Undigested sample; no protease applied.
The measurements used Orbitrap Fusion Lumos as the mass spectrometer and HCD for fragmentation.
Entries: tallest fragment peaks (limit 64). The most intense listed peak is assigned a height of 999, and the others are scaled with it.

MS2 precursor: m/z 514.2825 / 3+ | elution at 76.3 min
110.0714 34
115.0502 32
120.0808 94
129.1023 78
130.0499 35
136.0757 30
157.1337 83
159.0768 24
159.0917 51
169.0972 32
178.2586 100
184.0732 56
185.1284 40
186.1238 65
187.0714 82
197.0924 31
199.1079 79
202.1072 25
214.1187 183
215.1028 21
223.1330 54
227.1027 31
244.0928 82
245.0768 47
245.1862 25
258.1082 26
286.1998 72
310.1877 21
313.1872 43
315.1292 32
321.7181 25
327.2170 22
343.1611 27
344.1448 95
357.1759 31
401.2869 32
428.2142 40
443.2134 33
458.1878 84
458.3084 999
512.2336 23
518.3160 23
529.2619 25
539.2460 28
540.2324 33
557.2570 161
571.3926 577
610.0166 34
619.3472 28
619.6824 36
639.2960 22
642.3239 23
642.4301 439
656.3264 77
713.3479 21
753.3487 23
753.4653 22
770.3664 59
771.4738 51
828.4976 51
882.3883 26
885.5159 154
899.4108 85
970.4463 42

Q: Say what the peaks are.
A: 245.19: y2 +LL; 401.29: y3 +R; 458.31: y4 +G; 571.39: y5 +L; 286.20: y5^2+; 642.43: y6 +A; 321.72: y6^2+; 771.47: y7 +E; 828.50: y8 +G; 885.52: y9 +G; 214.12: b2 +VN; 313.19: b3 +V; 428.21: b4 +D; 557.26: b5 +E; 656.33: b6 +V; 713.35: b7 +G; 770.37: b8 +G; 899.41: b9 +E; 970.45: b10 +A; 753.47: y7-18; 197.09: b2-17; 539.25: b5-18; 540.23: b5-17; 639.30: b6-17; 753.35: b8-17; 882.39: b9-17; 186.12: a2; 529.26: a5; 115.05: int. GG; 157.13: int. AL-28; 159.08: int. GE-28; 185.13: int. AL; 187.07: int. GE; 215.10: int. VD; 244.09: int. GGE; 245.08: int. DE; 258.11: int. GEA; 315.13: int. GGEA; 327.22: int. LGR; 343.16: int. EVGG; 344.14: int. VDE; 443.21: int. VDEV; 458.19: int. NVDE

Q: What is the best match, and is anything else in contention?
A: VNVDEVGGEALGRLL, probability 99%

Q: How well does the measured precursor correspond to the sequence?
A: theoretical_mz=514.2825; error=0.0 ppm.